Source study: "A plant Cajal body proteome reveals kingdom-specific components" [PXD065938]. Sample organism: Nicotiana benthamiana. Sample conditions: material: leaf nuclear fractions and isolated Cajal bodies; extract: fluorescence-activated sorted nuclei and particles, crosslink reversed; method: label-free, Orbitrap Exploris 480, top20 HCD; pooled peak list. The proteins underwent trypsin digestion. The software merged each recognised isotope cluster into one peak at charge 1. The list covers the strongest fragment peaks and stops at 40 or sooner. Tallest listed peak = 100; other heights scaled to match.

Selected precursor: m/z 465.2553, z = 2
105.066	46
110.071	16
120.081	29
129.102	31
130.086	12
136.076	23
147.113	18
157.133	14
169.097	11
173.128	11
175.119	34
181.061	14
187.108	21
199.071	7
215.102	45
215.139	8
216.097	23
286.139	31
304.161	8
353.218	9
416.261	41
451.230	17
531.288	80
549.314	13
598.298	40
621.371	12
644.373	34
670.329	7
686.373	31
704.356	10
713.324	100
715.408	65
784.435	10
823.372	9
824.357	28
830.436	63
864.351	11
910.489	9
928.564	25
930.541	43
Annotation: 175.12 is y1 +R, 416.26 is y4 +GAL, 531.29 is y5 +D, 644.37 is y6 +I, 715.41 is y7 +A, 830.44 is y8 +D, 215.10 is b2 +VD, 286.14 is b3 +A, 187.11 is a2
Putative peptide: VDAIDGALR, 0.99
PTMs: none
Formula: C39H68N12O14
Error: -1.9 ppm
Cleavages seen: 6 of 8
Neutral mass: 928.496 Da